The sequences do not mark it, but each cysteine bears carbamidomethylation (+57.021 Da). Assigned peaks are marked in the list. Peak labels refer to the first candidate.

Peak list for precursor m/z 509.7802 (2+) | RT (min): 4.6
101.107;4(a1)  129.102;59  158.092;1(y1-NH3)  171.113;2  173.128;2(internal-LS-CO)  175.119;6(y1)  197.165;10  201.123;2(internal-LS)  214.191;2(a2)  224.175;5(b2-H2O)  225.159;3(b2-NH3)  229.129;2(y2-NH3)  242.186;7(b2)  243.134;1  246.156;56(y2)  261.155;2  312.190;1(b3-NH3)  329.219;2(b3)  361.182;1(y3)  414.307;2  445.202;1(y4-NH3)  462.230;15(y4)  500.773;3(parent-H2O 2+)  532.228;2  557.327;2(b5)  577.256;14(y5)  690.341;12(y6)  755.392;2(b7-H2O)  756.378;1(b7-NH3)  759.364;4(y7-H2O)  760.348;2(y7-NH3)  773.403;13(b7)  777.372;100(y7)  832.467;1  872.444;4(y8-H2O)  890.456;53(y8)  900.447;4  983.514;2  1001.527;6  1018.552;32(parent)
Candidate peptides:
1) KLSLDTDAR (confidence 99%)
Modifications: none
Molecular formula: C42H75N13O16
Error: +0.4 ppm
Backbone bonds with an ion: 8 of 8
Measured neutral mass: 1017.546 Da
Order taken from the database: none

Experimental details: The sample: material: cells. The protease here was trypsin. MS instrument: Orbitrap Fusion Lumos.